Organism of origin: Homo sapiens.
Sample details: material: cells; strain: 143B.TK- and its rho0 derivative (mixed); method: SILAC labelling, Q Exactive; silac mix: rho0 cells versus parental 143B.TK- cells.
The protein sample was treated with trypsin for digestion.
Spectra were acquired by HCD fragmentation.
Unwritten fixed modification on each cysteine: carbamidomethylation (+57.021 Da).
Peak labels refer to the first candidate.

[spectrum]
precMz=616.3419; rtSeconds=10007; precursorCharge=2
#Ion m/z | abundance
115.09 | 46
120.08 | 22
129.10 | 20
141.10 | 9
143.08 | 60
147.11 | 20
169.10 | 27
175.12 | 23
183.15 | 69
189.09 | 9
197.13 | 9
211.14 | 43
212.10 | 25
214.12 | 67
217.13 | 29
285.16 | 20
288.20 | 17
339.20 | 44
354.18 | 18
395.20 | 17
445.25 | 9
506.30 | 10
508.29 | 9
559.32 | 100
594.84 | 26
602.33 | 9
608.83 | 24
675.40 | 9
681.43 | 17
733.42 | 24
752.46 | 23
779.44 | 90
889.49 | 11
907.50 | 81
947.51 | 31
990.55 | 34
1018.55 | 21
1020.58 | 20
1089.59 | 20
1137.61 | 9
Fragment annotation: y1 = 175.12, y3 = 395.20, y4 = 508.29, y7 = 779.44, y8 = 907.50, y9 = 1020.58, y10^2+ = 559.32, b2 = 212.10, y8-H2O = 889.49, y8-H2O^2+ = 445.25, internal-PLQ = 339.20
ID: [Carbamyl]-APLQGTLLGYR, confident
Modified residues: carbamylation on the N-terminus
Formula: C55H90N16O16
Mass error: -2.3 ppm
Matched intensity: 37%
Bond coverage: 7 of 10
Organism: Homo sapiens
Neutral mass: 1230.669 Da
Order not shown by the fragments: G5-L7, G9-Y10